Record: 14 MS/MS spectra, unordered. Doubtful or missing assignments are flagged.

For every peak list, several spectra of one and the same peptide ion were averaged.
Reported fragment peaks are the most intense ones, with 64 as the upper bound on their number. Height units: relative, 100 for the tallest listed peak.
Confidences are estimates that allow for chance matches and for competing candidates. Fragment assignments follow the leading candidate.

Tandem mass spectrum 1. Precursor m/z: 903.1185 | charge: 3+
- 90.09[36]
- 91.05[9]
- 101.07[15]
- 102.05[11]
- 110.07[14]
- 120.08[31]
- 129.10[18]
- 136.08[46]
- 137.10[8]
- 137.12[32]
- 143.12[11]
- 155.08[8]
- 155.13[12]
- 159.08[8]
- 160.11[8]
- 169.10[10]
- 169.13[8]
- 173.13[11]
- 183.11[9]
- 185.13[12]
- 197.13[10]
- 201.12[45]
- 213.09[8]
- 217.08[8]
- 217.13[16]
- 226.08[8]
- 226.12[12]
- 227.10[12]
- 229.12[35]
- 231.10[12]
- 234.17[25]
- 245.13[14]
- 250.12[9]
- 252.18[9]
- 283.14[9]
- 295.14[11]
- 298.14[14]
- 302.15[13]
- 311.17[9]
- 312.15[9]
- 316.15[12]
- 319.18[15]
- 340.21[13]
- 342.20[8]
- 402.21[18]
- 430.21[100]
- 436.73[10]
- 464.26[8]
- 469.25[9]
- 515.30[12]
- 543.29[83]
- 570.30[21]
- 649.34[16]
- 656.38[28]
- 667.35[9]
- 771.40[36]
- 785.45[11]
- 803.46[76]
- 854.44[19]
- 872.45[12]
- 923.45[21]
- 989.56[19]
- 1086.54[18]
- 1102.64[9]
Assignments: y1+ at 155.13 | y8+ at 923.45 | b2+ at 229.12 | b3+ at 342.20 | y1-H2O+ at 137.12 | y3-H2O++ at 183.11 | a2+ at 201.12 | imm Q at 101.07 | imm E at 102.05
Sequence: DLLC(cam)DPQTSGGLLLAVMPEAENEVK(+8) - 0.60

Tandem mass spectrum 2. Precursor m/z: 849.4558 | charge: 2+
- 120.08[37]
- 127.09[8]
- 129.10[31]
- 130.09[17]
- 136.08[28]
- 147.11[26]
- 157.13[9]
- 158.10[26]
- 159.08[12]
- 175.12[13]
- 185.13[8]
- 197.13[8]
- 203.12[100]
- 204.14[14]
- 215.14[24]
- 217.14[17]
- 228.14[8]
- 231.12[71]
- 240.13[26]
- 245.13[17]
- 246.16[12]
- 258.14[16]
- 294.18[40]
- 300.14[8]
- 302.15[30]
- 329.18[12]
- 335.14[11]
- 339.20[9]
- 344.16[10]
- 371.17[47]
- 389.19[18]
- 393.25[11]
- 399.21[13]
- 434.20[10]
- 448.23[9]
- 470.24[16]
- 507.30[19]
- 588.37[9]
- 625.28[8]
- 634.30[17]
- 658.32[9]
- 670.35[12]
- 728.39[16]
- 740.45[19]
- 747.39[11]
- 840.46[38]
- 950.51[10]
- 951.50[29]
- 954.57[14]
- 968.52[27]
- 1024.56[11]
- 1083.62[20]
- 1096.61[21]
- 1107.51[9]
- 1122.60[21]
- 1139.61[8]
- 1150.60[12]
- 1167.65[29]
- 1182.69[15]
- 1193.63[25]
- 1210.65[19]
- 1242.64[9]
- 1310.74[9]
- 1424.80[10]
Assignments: y1+ at 147.11 | y2+ at 294.18 | y3+ at 393.25 | y4+ at 507.30 | y5+ at 670.35 | y7+ at 840.46 | y8+ at 968.52 | y9+ at 1096.61 | y10+ at 1167.65 | b2+ at 231.12 | b3+ at 302.15 | y1-H2O+ at 129.10 | y1-NH3+ at 130.09 | y8-NH3+ at 951.50 | a2+ at 203.12 | internal-GYN at 335.14 | internal-GYNV at 434.20 | imm F at 120.08 | imm Y at 136.08
Sequence: MVAS(carb)VAKQLGYNVFK - 0.98
Theoretical neutral mass: 1696.8971 Da; Explained intensity: 48%; Taxon: Escherichia coli

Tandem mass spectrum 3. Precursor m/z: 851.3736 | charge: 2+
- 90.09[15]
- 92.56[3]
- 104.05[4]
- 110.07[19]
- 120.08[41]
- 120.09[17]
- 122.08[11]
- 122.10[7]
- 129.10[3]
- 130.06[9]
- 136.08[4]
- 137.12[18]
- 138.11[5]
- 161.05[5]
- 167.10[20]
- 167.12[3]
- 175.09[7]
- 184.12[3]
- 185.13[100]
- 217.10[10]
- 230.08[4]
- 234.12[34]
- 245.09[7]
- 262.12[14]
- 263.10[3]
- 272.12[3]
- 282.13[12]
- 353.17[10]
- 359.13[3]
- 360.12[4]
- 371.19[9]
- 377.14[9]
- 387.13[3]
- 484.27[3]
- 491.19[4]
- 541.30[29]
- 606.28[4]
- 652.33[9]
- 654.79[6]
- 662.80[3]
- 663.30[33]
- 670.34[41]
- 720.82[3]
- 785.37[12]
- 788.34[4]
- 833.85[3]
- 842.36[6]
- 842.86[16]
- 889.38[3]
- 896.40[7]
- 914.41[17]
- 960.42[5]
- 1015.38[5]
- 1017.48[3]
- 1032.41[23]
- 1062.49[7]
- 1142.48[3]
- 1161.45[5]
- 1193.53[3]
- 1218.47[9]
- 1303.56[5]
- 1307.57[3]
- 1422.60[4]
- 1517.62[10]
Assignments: y1+ at 185.13 | y3+ at 371.19 | y4+ at 484.27 | y5+ at 541.30 | y6+ at 670.34 | y7+ at 785.37 | y8+ at 914.41 | y10++ at 606.28 | y11++ at 663.30 | y12++ at 720.82 | b2+ at 262.12 | b3+ at 377.14 | b4+ at 491.19 | b6+ at 788.34 | b8+ at 1032.41 | b9+ at 1161.45 | b10+ at 1218.47 | b13+ at 1517.62 | y1-H2O+ at 167.12 | y6-H2O+ at 652.33 | y8-H2O+ at 896.40 | y11-NH3++ at 654.79 | b2-NH3+ at 245.09 | b3-H2O+ at 359.13 | b3-NH3+ at 360.12 | b8-NH3+ at 1015.38 | a2+ at 234.12 | parent-NH3++ at 842.86 | internal-DN at 230.08 | internal-FD at 263.10 | imm M at 104.05 | imm F at 120.08
Sequence: NFDNMR(+10)EDEGLADR(+10) - 0.99
Theoretical neutral mass: 1700.7327 Da; Explained intensity: 67%; Taxon: Escherichia coli

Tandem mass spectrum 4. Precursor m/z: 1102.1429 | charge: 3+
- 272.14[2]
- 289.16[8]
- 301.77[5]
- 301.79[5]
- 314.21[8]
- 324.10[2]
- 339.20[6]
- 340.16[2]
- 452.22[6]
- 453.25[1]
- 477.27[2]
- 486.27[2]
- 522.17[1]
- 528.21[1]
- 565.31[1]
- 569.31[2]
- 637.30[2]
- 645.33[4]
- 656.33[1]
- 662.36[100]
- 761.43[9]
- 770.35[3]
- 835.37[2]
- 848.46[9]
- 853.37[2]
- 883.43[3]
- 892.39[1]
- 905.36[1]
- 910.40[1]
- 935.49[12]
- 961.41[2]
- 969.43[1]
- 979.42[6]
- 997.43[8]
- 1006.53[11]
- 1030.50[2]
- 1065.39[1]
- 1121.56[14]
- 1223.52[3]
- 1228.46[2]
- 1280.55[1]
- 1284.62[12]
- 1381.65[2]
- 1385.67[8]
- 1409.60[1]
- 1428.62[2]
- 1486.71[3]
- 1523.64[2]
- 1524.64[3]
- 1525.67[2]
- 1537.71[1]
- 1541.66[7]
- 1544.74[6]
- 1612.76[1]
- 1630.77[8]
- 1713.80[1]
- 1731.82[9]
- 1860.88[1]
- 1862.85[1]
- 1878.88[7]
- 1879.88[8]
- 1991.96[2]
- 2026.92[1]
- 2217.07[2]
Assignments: y2+ at 289.16 | y3+ at 452.22 | y4+ at 565.31 | y5+ at 662.36 | y6+ at 761.43 | y7+ at 848.46 | y8+ at 935.49 | y9+ at 1006.53 | y10+ at 1121.56 | y11+ at 1284.62 | y12+ at 1385.67 | y13+ at 1486.71 | y15+ at 1630.77 | y16+ at 1731.82 | y17+ at 1878.88 | y18+ at 1991.96 | y20+ at 2217.07 | y2-NH3+ at 272.14 | y5-NH3+ at 645.33 | y15-H2O+ at 1612.76 | y16-H2O+ at 1713.80 | y17-H2O+ at 1860.88 | internal-PQL at 339.20 | internal-NPQ at 340.16 | internal-NPQL at 453.25 | internal-PQLF at 486.27 | y17+ iso1 at 1879.88
Sequence: CSEGS(ph)PEGFNPQLFTSGTTYDASSVPLYNR - 0.85; or CS(ph)EGSPEGFNPQLFTSGTTYDASSVPLYNR - 0.15
These differ only in where the modification sits.
Theoretical neutral mass: 3303.4068 Da; Explained intensity: 72%; Taxon: Escherichia coli

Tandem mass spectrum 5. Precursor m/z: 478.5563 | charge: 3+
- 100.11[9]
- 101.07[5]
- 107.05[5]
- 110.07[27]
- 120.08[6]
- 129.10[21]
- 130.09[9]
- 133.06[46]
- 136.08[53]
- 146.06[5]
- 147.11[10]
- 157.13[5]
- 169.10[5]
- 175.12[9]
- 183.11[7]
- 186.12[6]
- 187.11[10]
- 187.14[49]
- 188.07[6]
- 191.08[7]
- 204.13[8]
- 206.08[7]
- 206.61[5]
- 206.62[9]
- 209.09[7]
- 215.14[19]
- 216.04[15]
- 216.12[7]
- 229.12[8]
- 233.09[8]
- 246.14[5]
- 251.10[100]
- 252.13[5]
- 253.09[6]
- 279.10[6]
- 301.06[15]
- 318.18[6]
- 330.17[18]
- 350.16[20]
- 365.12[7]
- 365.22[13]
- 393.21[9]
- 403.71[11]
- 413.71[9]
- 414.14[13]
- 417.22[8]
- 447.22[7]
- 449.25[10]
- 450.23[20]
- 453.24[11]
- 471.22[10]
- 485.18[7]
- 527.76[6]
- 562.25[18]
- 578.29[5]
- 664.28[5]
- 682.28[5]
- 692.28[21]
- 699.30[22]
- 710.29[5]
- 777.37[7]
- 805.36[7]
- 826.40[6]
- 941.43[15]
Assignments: y1+ at 147.11 | y2+ at 204.13 | y3+ at 318.18 | y4+ at 447.22 | y5+ at 562.25 | y6+ at 699.30 | y6++ at 350.16 | y7+ at 826.40 | y7++ at 413.71 | y8+ at 941.43 | y8++ at 471.22 | y9++ at 527.76 | y10++ at 578.29 | b2+ at 279.10 | y1-H2O+ at 129.10 | y1-NH3+ at 130.09 | y2-H2O+ at 186.12 | y2-NH3+ at 187.11 | y6-NH3+ at 682.28 | a2+ at 251.10 | internal-TL-CO at 187.14 | internal-TL at 215.14 | internal-LD at 229.12 | internal-HD at 253.09 | internal-TLD at 330.17 | imm H at 110.07 | imm Y at 136.08
Sequence: DYTLDI(me)HDENGK - 0.99
Theoretical neutral mass: 1432.6470 Da; Explained intensity: 58%; Taxon: Escherichia coli

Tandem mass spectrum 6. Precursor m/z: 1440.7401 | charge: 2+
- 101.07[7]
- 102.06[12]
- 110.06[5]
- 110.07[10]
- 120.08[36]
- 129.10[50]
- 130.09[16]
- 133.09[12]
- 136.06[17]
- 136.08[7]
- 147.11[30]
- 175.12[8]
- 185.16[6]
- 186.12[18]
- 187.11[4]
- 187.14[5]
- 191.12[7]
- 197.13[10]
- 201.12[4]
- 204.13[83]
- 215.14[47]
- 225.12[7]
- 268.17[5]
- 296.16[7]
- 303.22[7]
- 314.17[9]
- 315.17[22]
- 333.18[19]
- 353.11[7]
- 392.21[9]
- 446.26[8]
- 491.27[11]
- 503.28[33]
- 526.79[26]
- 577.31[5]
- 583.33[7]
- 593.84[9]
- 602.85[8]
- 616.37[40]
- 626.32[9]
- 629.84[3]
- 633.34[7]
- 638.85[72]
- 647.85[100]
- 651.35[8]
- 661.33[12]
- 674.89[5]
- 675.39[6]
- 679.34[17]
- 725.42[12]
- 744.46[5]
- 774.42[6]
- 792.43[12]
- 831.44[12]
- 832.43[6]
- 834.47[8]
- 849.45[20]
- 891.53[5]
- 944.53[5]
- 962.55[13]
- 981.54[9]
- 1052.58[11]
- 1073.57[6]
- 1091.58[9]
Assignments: y1+ at 147.11 | y2+ at 204.13 | y3+ at 333.18 | y4+ at 446.26 | y5+ at 503.28 | y6+ at 616.37 | y7+ at 744.46 | y8+ at 891.53 | y1-H2O+ at 129.10 | y1-NH3+ at 130.09 | y2-H2O+ at 186.12 | y2-NH3+ at 187.11 | y3-H2O+ at 315.17 | internal-ELA-H2O at 296.16 | internal-ELA at 314.17 | imm Q at 101.07 | imm E at 102.06 | imm F at 120.08 | imm Y at 136.08
Sequence: VALDPLT(ph)GPMPYQGRELAFKLGLEGK - 0.55; or VALDPLTGPMPY(ph)QGRELAFKLGLEGK - 0.35
These differ only in where the modification sits.
Taxon: Escherichia coli

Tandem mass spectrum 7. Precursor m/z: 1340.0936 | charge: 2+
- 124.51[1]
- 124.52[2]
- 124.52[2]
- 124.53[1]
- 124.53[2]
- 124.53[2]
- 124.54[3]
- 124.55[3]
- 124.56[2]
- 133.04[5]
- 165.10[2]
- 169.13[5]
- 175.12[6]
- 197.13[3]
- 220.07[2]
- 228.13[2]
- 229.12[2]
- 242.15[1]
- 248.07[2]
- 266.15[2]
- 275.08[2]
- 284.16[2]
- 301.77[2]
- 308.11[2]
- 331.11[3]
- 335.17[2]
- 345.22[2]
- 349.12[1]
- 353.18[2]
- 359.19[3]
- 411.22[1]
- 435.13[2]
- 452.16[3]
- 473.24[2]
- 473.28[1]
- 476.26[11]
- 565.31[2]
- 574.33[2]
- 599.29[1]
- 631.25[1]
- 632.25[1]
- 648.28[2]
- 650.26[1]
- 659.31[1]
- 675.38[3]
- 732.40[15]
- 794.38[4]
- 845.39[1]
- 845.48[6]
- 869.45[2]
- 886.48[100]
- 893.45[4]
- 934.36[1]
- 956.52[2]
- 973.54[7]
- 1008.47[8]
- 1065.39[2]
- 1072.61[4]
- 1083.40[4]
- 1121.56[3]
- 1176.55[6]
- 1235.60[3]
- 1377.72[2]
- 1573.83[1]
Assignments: y1+ at 175.12 | y3+ at 345.22 | y4+ at 473.28 | y5+ at 574.33 | y6+ at 675.38 | y7+ at 732.40 | y8+ at 845.48 | y9+ at 973.54 | y10+ at 1072.61 | y13+ at 1377.72 | y15+ at 1573.83 | b3+ at 452.16 | b5+ at 648.28 | y9-NH3+ at 956.52 | b3-NH3+ at 435.13 | b5-NH3+ at 631.25 | internal-PVS-H2O at 266.15 | internal-PVS at 284.16 | imm C(cam) at 133.04
Sequence: QYC(cam)PVCGS(ph)MPVSSMVQIGTTQGLR - 0.95
Theoretical neutral mass: 2678.1726 Da; Explained intensity: 24%; Taxon: Escherichia coli

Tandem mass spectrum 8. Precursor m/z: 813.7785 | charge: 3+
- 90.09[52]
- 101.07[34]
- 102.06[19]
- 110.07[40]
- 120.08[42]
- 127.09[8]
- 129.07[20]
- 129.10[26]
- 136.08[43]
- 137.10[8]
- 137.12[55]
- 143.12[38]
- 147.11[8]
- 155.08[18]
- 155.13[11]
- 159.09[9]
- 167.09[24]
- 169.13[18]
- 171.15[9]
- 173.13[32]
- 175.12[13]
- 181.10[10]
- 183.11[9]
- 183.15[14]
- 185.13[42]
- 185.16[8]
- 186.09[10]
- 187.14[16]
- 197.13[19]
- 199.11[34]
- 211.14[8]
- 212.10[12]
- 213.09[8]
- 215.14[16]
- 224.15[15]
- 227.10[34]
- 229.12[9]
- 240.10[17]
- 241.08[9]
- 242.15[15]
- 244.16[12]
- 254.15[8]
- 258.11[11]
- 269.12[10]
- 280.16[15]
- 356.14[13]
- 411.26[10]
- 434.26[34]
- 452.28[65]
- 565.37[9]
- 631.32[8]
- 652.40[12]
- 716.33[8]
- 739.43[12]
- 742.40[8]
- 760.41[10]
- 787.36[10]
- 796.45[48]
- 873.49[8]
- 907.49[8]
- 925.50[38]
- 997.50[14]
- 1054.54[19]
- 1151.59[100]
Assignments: y1+ at 185.13 | y4+ at 452.28 | y5+ at 565.37 | y6+ at 652.40 | y7+ at 739.43 | y8+ at 796.45 | y9+ at 925.50 | y10+ at 1054.54 | y11+ at 1151.59 | b2+ at 258.11 | y9-H2O+ at 907.49 | y12-H2O++ at 631.32 | b2-H2O+ at 240.10 | b2-NH3+ at 241.08 | b7-H2O+ at 760.41 | b8-H2O+ at 873.49 | a1+ at 102.06 | internal-PEE at 356.14 | internal-PVTI at 411.26 | imm Q at 101.07
Sequence: EQSK(+8)PVTIVGLQPEEGSSIPGIR(+10) - 0.90
Theoretical neutral mass: 2438.3136 Da; Explained intensity: 37%; Taxon: Escherichia coli

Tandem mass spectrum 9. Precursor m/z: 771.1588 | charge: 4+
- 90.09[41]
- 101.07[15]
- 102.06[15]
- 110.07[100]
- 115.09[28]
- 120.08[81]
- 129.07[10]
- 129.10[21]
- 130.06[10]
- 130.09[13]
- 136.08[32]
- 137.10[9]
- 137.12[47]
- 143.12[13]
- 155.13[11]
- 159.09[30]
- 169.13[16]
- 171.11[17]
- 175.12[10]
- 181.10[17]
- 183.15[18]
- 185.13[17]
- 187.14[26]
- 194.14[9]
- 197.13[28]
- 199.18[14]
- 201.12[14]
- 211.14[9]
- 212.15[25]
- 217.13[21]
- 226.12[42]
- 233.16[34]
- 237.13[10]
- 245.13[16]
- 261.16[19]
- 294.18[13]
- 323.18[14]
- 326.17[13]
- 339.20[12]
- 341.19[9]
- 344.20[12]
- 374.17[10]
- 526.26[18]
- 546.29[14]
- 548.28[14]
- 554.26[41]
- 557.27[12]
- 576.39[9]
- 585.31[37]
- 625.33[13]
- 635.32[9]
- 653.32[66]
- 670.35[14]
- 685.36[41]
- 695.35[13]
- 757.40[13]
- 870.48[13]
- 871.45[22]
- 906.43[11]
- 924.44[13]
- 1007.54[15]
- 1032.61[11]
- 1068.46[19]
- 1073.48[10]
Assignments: y1+ at 155.13 | y2+ at 212.15 | y3+ at 341.19 | y5+ at 585.31 | y7+ at 757.40 | y8+ at 870.48 | y9+ at 1007.54 | b5+ at 554.26 | b6+ at 653.32 | b9+ at 924.44 | y1-H2O+ at 137.12 | y2-H2O+ at 194.14 | y3-H2O+ at 323.18 | b9-H2O+ at 906.43 | a5+ at 526.26 | a6+ at 625.33 | internal-PQL at 339.20 | internal-PFE at 374.17 | internal-PTLWH at 635.32 | imm Q at 101.07 | imm E at 102.06 | imm H at 110.07 | imm F at 120.08 | imm W at 159.09
Sequence: SSELHVPSSPQLITTPTLWHLATPFEGK(+8) - 0.90
Theoretical neutral mass: 3080.6062 Da; Explained intensity: 46%; Taxon: Escherichia coli

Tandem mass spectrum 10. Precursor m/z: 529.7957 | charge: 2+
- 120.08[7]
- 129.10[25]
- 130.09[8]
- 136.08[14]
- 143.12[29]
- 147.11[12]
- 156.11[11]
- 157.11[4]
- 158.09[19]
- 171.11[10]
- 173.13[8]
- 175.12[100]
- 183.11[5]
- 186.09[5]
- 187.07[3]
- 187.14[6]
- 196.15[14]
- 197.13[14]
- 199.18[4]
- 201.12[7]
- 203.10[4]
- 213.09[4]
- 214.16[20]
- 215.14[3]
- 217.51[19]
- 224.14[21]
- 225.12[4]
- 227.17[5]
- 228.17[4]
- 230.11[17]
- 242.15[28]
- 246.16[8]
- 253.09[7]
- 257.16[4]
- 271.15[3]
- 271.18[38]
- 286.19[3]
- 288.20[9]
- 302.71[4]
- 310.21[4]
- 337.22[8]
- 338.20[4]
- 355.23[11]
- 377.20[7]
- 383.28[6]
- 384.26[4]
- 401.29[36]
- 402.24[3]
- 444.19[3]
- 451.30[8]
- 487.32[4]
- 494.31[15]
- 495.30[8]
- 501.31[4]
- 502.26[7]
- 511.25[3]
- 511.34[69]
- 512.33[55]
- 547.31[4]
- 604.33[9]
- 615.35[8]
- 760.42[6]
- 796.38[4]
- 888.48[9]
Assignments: y1+ at 147.11 | y3+ at 377.20 | y5+ at 547.31 | y6+ at 604.33 | y8+ at 760.42 | y10+ at 888.48 | b2+ at 171.11 | y1-H2O+ at 129.10 | y1-NH3+ at 130.09 | a2+ at 143.12
Sequence: AVGAGVGAVTEK - 0.90
Theoretical neutral mass: 1057.5768 Da; Explained intensity: 15%; Taxon: Escherichia coli

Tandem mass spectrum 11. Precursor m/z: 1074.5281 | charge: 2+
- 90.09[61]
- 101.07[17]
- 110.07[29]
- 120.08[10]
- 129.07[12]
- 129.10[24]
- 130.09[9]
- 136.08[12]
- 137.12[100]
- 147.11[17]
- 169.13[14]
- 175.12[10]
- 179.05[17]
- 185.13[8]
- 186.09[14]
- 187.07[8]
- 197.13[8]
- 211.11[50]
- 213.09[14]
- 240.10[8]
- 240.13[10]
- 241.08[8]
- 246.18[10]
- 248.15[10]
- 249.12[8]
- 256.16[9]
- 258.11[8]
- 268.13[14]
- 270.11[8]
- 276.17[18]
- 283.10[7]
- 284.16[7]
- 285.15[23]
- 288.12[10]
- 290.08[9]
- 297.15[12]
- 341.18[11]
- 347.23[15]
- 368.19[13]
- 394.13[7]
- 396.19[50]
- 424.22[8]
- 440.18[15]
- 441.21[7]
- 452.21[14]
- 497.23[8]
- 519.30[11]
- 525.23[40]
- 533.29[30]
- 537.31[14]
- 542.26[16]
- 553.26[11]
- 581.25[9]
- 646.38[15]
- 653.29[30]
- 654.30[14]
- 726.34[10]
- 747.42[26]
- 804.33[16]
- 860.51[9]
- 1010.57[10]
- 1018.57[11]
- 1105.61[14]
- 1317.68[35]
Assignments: y1+ at 147.11 | y2+ at 246.18 | y3+ at 347.23 | y5+ at 533.29 | y6+ at 646.38 | y7+ at 747.42 | y8+ at 860.51 | y10+ at 1018.57 | y11+ at 1105.61 | y13+ at 1317.68 | y1-H2O+ at 129.10 | y1-NH3+ at 130.09 | imm Q at 101.07
Sequence: M(cam)ISGQEQPDSGTITLGETVK - 0.45; or (cam)-MISGQEQPDSGTITLGETVK - 0.35; or MISGQE(cam)QPDSGTITLGETVK - 0.15
These differ only in where the modification sits.
Taxon: Escherichia coli

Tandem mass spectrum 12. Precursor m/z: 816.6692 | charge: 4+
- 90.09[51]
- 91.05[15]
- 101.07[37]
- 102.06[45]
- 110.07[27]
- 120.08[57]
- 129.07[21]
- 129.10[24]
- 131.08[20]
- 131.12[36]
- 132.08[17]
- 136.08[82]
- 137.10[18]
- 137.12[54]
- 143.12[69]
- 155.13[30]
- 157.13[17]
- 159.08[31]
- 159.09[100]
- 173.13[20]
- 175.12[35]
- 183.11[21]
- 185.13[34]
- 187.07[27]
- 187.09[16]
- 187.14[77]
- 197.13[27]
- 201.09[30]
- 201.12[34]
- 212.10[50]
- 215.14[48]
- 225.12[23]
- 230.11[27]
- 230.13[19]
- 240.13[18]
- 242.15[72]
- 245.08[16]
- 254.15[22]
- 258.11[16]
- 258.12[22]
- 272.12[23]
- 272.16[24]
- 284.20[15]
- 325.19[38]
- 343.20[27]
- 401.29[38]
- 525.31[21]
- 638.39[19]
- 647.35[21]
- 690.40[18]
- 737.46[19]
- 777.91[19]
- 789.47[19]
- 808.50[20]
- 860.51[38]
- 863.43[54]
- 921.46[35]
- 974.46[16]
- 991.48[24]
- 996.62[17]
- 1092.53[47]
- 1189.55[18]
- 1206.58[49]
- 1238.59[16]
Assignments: y1+ at 175.12 | y3+ at 401.29 | y5+ at 647.35 | y7+ at 863.43 | y8+ at 991.48 | y9+ at 1092.53 | y10+ at 1206.58 | y8-NH3+ at 974.46 | y10-NH3+ at 1189.55 | internal-GIA at 242.15 | imm Q at 101.07 | imm E at 102.06 | imm F at 120.08 | imm W at 159.09
Sequence: FTSIGPLMEKIGNGGKGIAWNTQSEMDLLR - 0.60

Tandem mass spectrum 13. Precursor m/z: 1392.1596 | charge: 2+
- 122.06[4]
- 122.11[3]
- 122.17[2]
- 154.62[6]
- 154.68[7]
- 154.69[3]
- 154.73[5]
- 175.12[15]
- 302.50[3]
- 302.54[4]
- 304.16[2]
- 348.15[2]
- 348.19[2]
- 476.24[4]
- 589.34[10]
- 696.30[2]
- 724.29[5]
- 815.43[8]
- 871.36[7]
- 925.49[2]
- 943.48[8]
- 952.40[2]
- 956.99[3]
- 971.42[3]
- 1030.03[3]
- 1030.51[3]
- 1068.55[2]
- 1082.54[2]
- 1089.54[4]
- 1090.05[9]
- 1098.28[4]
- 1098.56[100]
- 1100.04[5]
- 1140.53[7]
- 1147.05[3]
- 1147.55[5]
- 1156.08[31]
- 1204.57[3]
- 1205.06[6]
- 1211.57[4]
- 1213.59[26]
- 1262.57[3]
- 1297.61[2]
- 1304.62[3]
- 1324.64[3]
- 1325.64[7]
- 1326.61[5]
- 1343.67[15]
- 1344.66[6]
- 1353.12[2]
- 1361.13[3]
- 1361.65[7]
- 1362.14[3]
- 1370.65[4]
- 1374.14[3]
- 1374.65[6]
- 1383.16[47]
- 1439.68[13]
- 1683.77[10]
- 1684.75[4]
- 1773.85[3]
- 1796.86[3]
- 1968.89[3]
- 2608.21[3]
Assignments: y1+ at 175.12 | y2+ at 304.16 | y4+ at 476.24 | y5+ at 589.34 | y7+ at 815.43 | y11+ at 1344.66 | y17++ at 956.99 | y18++ at 1030.51 | b7+ at 724.29 | b8+ at 871.36 | b11+ at 1140.53 | b12+ at 1211.57 | b13+ at 1324.64 | b14+ at 1439.68 | b16+ at 1683.77 | b18+ at 1968.89 | b22++ at 1205.06 | y9-H2O+ at 1082.54 | y11-H2O+ at 1326.61 | y16-NH3+ at 1796.86 | y19-H2O++ at 1090.05 | y20-H2O++ at 1147.55 | y22-H2O++ at 1262.57 | b9-H2O+ at 952.40 | a7+ at 696.30 | parent-H2O++ at 1383.16 | b16+ iso1 at 1684.75
Sequence: GLADDDHFVGLAIDEDRQ(deam)PELTAER - 0.90; or GLADDDHFVGLAIDEDR(cit)QPELTAER - 0.10
These differ only in where the modification sits.
Theoretical neutral mass: 2782.3046 Da; Explained intensity: 39%; Taxon: Escherichia coli

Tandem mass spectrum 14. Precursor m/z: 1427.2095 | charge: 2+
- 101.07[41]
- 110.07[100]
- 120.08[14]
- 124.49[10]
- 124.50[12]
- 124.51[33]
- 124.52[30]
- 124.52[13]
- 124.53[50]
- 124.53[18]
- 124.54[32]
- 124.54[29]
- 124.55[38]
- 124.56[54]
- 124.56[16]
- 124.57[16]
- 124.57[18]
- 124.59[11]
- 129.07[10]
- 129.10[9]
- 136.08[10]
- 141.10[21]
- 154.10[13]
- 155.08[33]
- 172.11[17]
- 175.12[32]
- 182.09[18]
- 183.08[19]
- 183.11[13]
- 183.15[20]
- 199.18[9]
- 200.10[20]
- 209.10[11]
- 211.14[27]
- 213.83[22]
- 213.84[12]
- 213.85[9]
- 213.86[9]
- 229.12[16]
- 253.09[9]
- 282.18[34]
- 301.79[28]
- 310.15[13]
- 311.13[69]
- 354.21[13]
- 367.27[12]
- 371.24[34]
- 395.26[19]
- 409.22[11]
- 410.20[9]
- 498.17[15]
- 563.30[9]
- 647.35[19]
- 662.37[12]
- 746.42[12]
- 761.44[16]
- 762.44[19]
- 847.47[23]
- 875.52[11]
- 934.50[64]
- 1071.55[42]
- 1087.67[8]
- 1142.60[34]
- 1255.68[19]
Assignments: y1+ at 175.12 | y3+ at 371.24 | y5+ at 647.35 | y6+ at 746.42 | y7+ at 847.47 | y8+ at 934.50 | y9+ at 1071.55 | y10+ at 1142.60 | y11+ at 1255.68 | b2+ at 200.10 | y3-NH3+ at 354.21 | b2-H2O+ at 182.09 | b2-NH3+ at 183.08 | b3-H2O+ at 310.15 | b3-NH3+ at 311.13 | b4-H2O+ at 409.22 | b4-NH3+ at 410.20 | a1+ at 101.07 | a2+ at 172.11 | internal-AH at 209.10 | internal-PAL at 282.18 | internal-PALI at 395.26 | imm H at 110.07 | imm F at 120.08
Sequence: QAQVVM(ox)H(ph)DQAPALIIAHSTVFEPVR - 0.90
Theoretical neutral mass: 2852.4045 Da; Explained intensity: 48%; Taxon: Escherichia coli

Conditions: Derived from Escherichia coli. The fragmentation method was HCD.